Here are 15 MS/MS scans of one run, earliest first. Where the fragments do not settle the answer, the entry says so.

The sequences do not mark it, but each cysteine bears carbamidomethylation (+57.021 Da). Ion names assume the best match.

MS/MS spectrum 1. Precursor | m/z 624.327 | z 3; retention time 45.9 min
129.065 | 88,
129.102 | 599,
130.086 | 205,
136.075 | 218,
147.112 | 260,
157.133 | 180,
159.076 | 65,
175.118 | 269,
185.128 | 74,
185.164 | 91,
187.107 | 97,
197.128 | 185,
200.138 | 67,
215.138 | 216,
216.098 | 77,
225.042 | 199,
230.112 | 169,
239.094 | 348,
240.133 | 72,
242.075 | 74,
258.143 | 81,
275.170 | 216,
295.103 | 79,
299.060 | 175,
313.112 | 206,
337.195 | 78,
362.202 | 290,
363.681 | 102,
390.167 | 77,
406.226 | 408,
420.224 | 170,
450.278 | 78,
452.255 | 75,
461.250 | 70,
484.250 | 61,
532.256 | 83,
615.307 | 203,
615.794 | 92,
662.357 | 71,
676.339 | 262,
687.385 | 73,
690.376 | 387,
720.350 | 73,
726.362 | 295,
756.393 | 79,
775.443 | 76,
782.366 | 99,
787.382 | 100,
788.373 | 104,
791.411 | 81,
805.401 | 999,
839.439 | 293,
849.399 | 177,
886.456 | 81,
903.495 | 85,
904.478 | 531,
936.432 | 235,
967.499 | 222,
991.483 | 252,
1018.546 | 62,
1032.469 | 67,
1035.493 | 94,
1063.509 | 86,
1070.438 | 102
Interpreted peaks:
147.11,y1
275.17,y2
362.20,y3
690.38,y7
805.40,y8
904.48,y9
200.14,b2
337.20,b3
450.28,b4
726.36,b6
363.68,b6(2+)
839.44,b7
420.22,b7(2+)
967.50,b8
484.25,b8(2+)
129.10,y1-H2O
130.09,y1-NH3
258.14,y2-NH3
787.38,y8-H2O
788.37,y8-NH3
886.46,y9-H2O
662.36,b6-CH4SO
775.44,b7-CH4SO
903.50,b8-CH4SO
159.08,int(GT)
197.13,int(TI-H2O)
215.14,int(TI)
216.10,int(SQ)
390.17,int(IM[Oxidation]E)
Plausible peptides:
1) KAHIM[Oxidation]EIQVN[Deamidated]GGTISQK - fairly high, 90%
Formula: C79H135N23O27S; Order not fixed by the main ion series: K1-A2, M5-E6, G11-I14

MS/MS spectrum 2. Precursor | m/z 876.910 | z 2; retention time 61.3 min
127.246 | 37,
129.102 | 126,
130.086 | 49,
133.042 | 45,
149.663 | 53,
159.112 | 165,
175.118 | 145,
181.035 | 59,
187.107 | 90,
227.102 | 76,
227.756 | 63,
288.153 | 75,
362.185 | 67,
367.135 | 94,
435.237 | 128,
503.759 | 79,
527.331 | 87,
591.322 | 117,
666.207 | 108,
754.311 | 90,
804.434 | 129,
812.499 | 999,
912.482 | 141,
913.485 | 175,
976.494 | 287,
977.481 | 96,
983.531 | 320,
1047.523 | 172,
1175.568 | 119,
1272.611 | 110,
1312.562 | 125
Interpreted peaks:
175.12,y1
435.24,y3
591.32,y5
804.43,y7
976.49,y9
1047.52,y10
1175.57,y11
187.11,b2
288.15,b3
527.33,y5-CH4SO
912.48,y9-CH4SO
159.11,a2
133.04,imm. C(cam)
913.49,y9-CH4SO iso1
Plausible peptides:
1) SVTECQAGDNVGVLM[Oxidation]R picked at isotope +1 - high, 99%
Formula: C69H118N22O27S2; Order not fixed by the main ion series: S1-V2, E4-C5, G8-D9, N10-V11, G12-V13, L14-M15

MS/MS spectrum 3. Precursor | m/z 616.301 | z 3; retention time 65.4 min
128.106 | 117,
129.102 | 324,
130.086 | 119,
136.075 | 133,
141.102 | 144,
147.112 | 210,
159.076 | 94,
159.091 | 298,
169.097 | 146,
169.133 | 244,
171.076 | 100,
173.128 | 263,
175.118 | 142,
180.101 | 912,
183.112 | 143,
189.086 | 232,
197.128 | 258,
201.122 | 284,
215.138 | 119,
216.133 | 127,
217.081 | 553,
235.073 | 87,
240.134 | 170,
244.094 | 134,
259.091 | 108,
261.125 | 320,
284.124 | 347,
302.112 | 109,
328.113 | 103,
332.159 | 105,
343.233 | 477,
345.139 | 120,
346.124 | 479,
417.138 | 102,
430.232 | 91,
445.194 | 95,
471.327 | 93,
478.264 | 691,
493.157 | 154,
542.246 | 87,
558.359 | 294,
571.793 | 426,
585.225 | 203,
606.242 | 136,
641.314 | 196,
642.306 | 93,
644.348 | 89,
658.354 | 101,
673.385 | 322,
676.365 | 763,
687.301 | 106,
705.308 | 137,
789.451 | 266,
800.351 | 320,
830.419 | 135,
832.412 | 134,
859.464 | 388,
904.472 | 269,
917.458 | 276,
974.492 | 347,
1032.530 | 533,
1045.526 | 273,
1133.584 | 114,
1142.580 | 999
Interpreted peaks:
147.11,y1
343.23,y3
471.33,y4
558.36,y5
673.39,y6
859.46,y7
430.23,y7(2+)
974.49,y8
1045.53,y9
1142.58,y10
571.79,y10(2+)
261.13,b2
606.24,b5
705.31,b6
129.10,y1-H2O
130.09,y1-NH3
197.13,b2-CH4SO
542.25,b5-CH4SO
641.31,b6-CH4SO
687.30,b6-H2O
284.12,int(PAD)
328.11,int(SEE-H2O)
346.12,int(SEE)
417.14,int(DWD)
445.19,int(SEEV)
493.16,int(M[Oxidation]SEE)
585.23,int(PADWD)
159.09,imm. W
Plausible peptides:
1) LM[Oxidation]SEEVPADWDSKPVK - high, 99%
Formula: C81H127N19O28S; Protein match: Protein disulfide-isomerase (MEDL_49254, A0A8S3TYR7); Protein positions: 351-366; Specificity: one end was not made by the enzyme; Order not fixed by the main ion series: L1-M2, S3-E5, P14-V15

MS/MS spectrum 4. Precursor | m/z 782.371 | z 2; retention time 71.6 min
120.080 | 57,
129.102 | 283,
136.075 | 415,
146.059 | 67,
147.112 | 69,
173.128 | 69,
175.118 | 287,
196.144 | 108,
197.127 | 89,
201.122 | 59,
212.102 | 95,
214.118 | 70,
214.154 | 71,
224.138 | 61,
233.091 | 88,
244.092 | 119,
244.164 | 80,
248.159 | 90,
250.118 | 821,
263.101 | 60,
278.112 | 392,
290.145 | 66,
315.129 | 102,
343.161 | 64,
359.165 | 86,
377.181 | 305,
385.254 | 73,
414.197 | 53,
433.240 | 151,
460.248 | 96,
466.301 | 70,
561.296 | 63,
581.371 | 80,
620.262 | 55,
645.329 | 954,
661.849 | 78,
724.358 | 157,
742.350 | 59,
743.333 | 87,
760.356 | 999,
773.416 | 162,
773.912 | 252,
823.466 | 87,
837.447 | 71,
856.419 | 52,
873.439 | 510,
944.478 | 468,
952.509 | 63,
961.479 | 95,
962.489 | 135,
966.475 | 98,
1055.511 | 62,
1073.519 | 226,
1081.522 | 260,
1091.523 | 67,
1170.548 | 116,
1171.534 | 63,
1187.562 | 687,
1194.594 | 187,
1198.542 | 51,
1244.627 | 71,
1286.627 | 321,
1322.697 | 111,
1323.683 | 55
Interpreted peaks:
175.12,y1
290.15,y2
460.25,y4
645.33,y6
760.36,y7
873.44,y8
944.48,y9
1073.52,y10
1187.56,y11
1286.63,y12
278.11,b2
377.18,b3
620.26,b5
742.35,y7-H2O
743.33,y7-NH3
856.42,y8-NH3
1055.51,y10-H2O
250.12,a2
214.12,int(VN)
244.09,int(NE)
315.13,int(NEA)
343.16,int(VNE)
414.20,int(VNEA)
136.08,imm. Y
Plausible peptides:
1) NYVNEAIN[Deamidated]GQGIDR - high, 99%
Formula: C65H102N20O25; Protein match: Carnitine O-acetyltransferase (MEDL_67264, A0A8S3VE65); Protein positions: 452-465; Order not fixed by the main ion series: N1-Y2, G9-Q10, G11-I12

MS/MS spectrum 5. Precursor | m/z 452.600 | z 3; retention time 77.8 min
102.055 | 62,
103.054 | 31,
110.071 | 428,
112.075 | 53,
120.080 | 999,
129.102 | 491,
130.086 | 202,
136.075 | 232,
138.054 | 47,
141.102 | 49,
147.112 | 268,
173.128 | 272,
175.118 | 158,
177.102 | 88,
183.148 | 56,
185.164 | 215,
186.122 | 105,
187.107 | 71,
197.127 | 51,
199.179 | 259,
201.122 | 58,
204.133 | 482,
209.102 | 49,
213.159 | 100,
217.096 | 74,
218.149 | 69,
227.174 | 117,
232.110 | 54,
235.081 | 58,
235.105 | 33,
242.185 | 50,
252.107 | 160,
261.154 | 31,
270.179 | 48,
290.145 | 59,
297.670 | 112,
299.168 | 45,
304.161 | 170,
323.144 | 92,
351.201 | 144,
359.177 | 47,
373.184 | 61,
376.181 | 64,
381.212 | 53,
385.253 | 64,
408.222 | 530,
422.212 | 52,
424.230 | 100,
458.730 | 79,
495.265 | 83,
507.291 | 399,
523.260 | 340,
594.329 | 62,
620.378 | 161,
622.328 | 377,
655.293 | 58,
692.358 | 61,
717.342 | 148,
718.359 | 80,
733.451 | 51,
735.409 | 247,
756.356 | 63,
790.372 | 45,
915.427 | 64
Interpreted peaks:
147.11,y1
204.13,y2
351.20,y3
408.22,y4
507.29,y5
620.38,y6
733.45,y7
201.12,b2
523.26,b5
622.33,b6
735.41,b7
129.10,y1-H2O
130.09,y1-NH3
186.12,y2-H2O
187.11,y2-NH3
173.13,a2
495.27,a5
594.33,a6
185.16,int(VL-CO)
199.18,int(LL-CO)
209.10,int(HA)
213.16,int(VL)
227.17,int(LL)
252.11,int(NH)
270.18,int(LVG)
323.14,int(NHA)
422.21,int(NHAV)
110.07,imm. H
120.08,imm. F
Plausible peptides:
1) SINHAVLLVGFGK picked at isotope +1 - high, 99%
Formula: C63H103N17O16; Protein match: CTSF (MEDL_63834, A0A8S3V3S1); Protein positions: 527-539; Order not fixed by the main ion series: S1-I2, N3-A5

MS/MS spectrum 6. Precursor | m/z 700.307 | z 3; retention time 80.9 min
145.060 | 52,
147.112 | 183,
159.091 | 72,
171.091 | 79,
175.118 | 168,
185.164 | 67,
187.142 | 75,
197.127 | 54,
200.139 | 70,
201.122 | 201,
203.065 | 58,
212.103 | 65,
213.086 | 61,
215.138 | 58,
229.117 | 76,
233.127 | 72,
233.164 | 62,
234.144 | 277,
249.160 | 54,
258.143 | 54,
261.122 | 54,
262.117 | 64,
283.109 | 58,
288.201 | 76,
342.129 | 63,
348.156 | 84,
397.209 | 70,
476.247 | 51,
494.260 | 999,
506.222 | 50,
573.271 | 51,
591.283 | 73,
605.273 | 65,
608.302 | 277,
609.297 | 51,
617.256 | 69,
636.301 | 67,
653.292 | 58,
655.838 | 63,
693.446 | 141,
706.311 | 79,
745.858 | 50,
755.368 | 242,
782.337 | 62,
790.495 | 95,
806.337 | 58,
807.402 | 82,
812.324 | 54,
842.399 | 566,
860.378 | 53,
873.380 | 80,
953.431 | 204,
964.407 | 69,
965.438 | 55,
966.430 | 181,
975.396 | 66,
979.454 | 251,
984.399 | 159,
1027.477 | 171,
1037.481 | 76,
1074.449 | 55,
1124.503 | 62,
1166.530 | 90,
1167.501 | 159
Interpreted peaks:
147.11,y1
234.14,y2
397.21,y3
494.26,y4
608.30,y5
755.37,y6
842.40,y7
1027.48,y9
506.22,b4
653.29,b5
782.34,b6
984.40,b8
476.25,y4-H2O
591.28,y5-NH3
953.43,y8-NH3
145.06,int(SG)
203.07,int(SD)
212.10,int(NP)
233.13,int(PY-CO)
261.12,int(PY)
262.12,int(FN)
348.16,int(PYS)
Plausible peptides:
1) FKDDFESDSGQSFNPYSK picked at isotope +1 - high, 99%
Formula: C93H128N22O34; Protein match: Uncharacterized protein (MEDL_62037, A0A8S3UXP8); Protein positions: 262-279; Order not fixed by the main ion series: F1-D4, S7-D8, G10-Q11

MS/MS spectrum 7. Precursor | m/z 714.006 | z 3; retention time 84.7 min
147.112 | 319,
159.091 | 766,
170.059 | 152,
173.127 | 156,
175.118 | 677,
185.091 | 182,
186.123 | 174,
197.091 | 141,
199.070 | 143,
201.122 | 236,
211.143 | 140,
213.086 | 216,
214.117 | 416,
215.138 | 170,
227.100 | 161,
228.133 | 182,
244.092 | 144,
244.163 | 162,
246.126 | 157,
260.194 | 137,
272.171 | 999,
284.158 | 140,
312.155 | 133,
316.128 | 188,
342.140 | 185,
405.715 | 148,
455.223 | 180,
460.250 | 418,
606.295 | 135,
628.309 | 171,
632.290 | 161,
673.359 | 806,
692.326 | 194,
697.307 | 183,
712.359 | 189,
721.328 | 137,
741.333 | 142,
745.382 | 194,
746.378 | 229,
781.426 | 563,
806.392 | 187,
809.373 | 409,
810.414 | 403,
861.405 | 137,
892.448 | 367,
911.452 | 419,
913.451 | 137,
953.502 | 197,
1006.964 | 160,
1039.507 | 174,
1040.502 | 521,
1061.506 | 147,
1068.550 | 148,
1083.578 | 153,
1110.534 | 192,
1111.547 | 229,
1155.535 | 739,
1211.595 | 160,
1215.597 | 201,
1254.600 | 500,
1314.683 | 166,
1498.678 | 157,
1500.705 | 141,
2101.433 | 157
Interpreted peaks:
175.12,y1
460.25,y4
673.36,y6
810.41,y7
405.72,y7(2+)
911.45,y8
1040.50,y9
1155.54,y10
1254.60,y11
692.33,y12(2+)
1498.68,y13
806.39,y14(2+)
214.12,b2
741.33,y13-NH3(2+)
197.09,b2-NH3
186.12,a2
316.13,int(WE)
159.09,imm. W
Plausible peptides:
1) VNWELN[Deamidated]EVDETHNVGVER - medium, 80%
2) VNWELNEVDETHNVGVER picked at isotope +1 - very low, 10%
The 1 Da shift has two readings: isotope or deamidation.
Protein match: protein-glutamine gamma-glutamyltransferase (MEDL_66631, A0A8S3VN96); Protein positions: 501-518

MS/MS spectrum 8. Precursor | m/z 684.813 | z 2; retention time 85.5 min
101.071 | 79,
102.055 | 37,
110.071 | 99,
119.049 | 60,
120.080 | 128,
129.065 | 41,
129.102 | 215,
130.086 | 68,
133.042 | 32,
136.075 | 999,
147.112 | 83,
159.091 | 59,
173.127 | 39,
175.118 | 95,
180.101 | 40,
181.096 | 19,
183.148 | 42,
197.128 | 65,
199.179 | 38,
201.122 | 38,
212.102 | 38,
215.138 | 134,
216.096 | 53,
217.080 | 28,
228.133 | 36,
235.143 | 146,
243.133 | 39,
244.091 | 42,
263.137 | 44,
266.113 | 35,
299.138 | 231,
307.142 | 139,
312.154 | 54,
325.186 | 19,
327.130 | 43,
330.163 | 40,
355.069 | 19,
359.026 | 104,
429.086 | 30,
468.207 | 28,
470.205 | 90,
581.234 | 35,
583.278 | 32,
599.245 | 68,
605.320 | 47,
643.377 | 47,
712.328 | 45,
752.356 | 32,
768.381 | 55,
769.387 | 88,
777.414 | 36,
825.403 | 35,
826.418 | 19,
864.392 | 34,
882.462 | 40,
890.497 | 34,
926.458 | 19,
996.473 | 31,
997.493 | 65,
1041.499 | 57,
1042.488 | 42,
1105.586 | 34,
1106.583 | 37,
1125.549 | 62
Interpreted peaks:
147.11,y1
307.14,y2
470.21,y3
599.25,y4
712.33,y5
825.40,y6
926.46,y7
327.13,b2
129.10,y1-H2O
130.09,y1-NH3
581.23,y4-H2O
299.14,a2
197.13,int(TL-H2O)
215.14,int(TL)
217.08,int(DT)
243.13,int(IE)
312.15,int(DTL-H2O)
330.16,int(DTL)
102.06,imm. E
133.04,imm. C(cam)
136.08,imm. Y
Plausible peptides:
1) YYDTLIEYCK picked at isotope +1 - high, 99%
Formula: C63H90N12O20S; Order not fixed by the main ion series: none

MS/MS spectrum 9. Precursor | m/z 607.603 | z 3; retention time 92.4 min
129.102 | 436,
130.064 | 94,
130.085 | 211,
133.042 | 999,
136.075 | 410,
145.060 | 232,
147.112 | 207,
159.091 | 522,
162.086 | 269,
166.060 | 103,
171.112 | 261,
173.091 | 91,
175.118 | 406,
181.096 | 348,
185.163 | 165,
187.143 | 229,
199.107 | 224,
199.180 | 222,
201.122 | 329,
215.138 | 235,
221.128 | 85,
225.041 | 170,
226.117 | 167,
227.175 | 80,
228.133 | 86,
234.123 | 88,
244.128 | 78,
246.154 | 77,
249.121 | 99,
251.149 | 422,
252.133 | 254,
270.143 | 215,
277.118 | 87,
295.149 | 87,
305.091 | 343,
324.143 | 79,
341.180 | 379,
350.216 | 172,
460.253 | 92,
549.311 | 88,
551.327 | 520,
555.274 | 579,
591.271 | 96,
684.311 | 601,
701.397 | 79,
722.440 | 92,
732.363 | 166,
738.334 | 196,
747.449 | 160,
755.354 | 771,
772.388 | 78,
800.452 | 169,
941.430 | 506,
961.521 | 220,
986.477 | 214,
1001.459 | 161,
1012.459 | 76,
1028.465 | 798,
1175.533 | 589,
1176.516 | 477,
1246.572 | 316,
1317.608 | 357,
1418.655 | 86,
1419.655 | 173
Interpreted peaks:
175.12,y1
555.27,y4
684.31,y5
755.35,y6
941.43,y7
1028.47,y8
1175.53,y9
1246.57,y10
1317.61,y11
1418.66,y12
145.06,b2
305.09,b3
295.15,y2-NH3
738.33,y6-NH3
226.12,int(TAA-H2O)
244.13,int(TAA)
252.13,int(PTA-H2O)
270.14,int(PTA)
341.18,int(PTAA)
133.04,imm. C(cam)
159.09,imm. W
1419.66,y12 iso1
Plausible peptides:
1) SGCPTAAFSWAEGWHR picked at isotope +1 - high, 99%
Formula: C81H110N24O23S; Protein match: MACPF domain-containing protein (MEDL_42366, A0A8S3TEP1); Protein positions: 266-281; Order not fixed by the main ion series: S1-G2, G13-H15

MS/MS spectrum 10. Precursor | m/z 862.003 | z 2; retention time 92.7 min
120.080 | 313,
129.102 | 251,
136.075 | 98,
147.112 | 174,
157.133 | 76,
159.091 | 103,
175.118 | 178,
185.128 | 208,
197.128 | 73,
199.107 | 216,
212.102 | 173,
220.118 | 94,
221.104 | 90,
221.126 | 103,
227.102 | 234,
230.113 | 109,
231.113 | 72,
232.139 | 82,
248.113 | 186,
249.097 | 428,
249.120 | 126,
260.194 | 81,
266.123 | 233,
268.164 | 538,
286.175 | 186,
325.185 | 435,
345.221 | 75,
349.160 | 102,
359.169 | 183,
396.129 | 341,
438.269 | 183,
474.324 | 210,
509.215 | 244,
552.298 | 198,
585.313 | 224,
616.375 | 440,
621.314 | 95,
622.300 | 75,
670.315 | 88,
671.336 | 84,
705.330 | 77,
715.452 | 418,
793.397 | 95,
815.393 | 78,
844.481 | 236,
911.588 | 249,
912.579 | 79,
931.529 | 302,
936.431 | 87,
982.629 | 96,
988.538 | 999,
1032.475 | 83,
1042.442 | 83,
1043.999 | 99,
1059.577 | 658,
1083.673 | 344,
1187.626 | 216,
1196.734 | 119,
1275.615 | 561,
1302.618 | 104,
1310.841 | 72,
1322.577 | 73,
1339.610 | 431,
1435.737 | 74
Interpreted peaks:
147.11,y1
260.19,y2
474.32,y4
911.59,y8
982.63,y9
1083.67,y10
266.12,b2
129.10,y1-H2O
248.11,b2-H2O
249.10,b2-NH3
349.16,b3-CH4SO
396.13,b3-NH3
509.22,b4-NH3
621.31,b5-H2O
622.30,b5-NH3
793.40,b7-H2O
268.16,int(APV)
286.18,int(ITA)
325.19,int(PVQ)
438.27,int(PVQI)
Plausible peptides:
1) QHM[Oxidation]LITAPVQILTLK picked at isotope +1 - high, 99%
Formula: C78H136N20O21S; Protein match: SEC63 (MEDL_59990, A0A8S3V030); Protein positions: 671-685; Order not fixed by the main ion series: Q1-H2, M3-I5, P8-I11, L12-T13

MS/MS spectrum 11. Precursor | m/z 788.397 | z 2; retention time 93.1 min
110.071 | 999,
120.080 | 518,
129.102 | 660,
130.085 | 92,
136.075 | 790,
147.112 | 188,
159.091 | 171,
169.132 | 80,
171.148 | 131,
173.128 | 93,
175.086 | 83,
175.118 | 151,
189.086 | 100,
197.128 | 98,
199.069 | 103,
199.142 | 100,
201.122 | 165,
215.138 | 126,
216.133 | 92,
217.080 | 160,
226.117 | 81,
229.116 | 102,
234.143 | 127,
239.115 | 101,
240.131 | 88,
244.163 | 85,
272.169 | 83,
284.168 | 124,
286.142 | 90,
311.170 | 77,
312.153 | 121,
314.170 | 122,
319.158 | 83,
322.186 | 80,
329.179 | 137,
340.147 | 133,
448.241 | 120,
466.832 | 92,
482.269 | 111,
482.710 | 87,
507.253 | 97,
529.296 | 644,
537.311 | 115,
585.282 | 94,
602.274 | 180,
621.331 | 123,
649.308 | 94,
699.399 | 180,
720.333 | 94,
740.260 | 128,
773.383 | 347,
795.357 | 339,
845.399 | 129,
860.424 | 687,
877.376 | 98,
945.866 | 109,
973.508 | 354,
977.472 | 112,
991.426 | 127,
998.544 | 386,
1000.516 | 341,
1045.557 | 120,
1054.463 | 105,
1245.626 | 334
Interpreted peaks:
147.11,y1
284.17,y2
482.27,y4
773.38,y7
860.42,y8
973.51,y9
1245.63,y12
217.08,b2
602.27,b6
129.10,y1-H2O
130.09,y1-NH3
199.07,b2-H2O
312.15,b3-H2O
189.09,a2
329.18,int(ALSG)
110.07,imm. H
120.08,imm. F
Plausible peptides:
1) DTLSNALSGFSPTHK picked at isotope +1 - high, 99%
Formula: C68H107N19O24; Order not fixed by the main ion series: D1-T2, S4-A6, G9-S11, P12-T13

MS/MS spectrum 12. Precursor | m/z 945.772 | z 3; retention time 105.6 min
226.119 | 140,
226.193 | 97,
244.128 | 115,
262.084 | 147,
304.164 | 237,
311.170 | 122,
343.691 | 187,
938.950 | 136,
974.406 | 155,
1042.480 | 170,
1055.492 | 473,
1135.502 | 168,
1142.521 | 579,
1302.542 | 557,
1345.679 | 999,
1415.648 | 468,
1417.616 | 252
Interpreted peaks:
1055.49,y9
1142.52,y10
1302.54,y11
1415.65,y12
938.95,y17(2+)
244.13,b3
226.12,b3-H2O
304.16,int(GFV)
Plausible peptides:
1) VSGVEEEDITGGFVLCSPENLCHTGK picked at isotope +1 - low, 60%
2) none of these - low, 40%

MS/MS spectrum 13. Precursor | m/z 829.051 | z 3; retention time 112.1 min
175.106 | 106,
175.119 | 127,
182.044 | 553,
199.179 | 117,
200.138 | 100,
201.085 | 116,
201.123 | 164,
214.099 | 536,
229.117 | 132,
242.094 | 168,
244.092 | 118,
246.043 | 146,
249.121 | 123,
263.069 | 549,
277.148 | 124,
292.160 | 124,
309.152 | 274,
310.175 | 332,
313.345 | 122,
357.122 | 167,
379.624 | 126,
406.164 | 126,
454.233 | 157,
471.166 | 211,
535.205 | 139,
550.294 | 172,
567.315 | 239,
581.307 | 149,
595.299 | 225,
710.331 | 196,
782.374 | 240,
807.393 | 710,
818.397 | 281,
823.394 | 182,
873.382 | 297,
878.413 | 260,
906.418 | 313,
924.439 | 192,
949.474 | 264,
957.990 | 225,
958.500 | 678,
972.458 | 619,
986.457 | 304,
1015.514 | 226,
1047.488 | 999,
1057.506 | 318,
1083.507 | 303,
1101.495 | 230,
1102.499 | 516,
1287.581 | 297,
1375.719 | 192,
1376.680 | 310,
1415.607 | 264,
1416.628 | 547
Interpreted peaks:
310.18,y2
567.32,y4
972.46,y7
1101.50,y8
1287.58,y9
1416.63,y10
1047.49,y16(2+)
263.07,b2
1083.51,y8-H2O
535.21,int(EEEF)
550.29,int(PPQNL)
1102.50,y8 iso1
Plausible peptides:
1) DM[Oxidation]KPPQNLQEWEEEFEKYK picked at isotope +1 - fairly high, 90%
Formula: C111H162N26O37S; Protein match: COX15 (MEDL_57111, A0A8S3UUY7); Protein positions: 122-140; Order not fixed by the main ion series: D1-M2, P4-Q9, E13-F15, E16-K17, Y18-K19

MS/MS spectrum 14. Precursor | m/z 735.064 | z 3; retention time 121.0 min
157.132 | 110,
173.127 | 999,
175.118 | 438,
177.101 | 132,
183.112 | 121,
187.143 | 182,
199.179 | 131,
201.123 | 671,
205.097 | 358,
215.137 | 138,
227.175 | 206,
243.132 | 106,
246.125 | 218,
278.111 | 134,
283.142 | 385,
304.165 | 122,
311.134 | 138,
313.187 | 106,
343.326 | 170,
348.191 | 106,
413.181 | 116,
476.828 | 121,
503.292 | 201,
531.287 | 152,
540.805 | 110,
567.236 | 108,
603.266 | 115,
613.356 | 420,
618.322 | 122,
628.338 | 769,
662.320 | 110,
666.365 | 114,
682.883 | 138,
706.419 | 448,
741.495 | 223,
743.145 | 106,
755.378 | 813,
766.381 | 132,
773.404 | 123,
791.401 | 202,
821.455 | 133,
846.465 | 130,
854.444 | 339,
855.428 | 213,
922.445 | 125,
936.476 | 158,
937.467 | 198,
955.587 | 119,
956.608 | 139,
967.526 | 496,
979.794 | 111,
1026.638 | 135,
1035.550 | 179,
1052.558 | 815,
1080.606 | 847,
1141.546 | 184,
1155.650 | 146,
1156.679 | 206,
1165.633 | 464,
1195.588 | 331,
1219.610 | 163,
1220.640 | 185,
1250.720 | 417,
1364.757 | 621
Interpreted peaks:
175.12,y1
503.29,y4
618.32,y5
755.38,y6
854.44,y7
967.53,y8
1080.61,y9
540.81,y9(2+)
1250.72,y11
1364.76,y12
682.88,y12(2+)
846.47,y15(2+)
201.12,b2
348.19,b3
183.11,b2-H2O
173.13,a2
Plausible peptides:
1) SIFYNNVNGIILVHDLTNR picked at isotope +1 - high, 99%
Formula: C99H156N28O29; Order not fixed by the main ion series: S1-I2, N5-V7, G9-I10, L16-N18

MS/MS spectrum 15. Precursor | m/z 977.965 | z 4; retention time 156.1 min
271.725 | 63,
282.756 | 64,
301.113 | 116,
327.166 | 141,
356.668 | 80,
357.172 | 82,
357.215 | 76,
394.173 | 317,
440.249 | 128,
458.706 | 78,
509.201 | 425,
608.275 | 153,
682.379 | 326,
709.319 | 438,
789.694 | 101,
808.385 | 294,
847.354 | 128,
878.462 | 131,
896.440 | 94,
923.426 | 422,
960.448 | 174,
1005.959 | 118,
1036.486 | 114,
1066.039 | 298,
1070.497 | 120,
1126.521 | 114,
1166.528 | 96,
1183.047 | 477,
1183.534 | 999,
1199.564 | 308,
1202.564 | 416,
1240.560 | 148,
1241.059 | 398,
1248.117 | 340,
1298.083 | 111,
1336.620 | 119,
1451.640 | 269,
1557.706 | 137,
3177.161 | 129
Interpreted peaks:
394.17,y3
509.20,y4
608.28,y5
709.32,y6
808.39,y7
923.43,y8
1036.49,y9
1199.56,y10
1336.62,y11
1451.64,y12
1005.96,y17(2+)
1183.05,y20(2+)
1240.56,y21(2+)
847.35,b9
960.45,b10
1202.56,b12
301.11,int(QGD)
327.17,int(PASA)
440.25,int(PASAL)
1241.06,y21(2+) iso1
Plausible peptides:
1) GYQGDPASALLELLDPEQNANFLDHYLDVTVDCSK picked at isotope +1 - medium, 80%
2) none of these - very low, 20%

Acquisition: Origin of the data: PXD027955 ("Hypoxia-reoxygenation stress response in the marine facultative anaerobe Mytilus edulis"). The material is from Mytilus edulis. The sample: material: digestive gland mitochondria; extract: phosphoprotein enrichment; treatment: normoxic control. Digest: trypsin. Acquisition instrument: Q Exactive.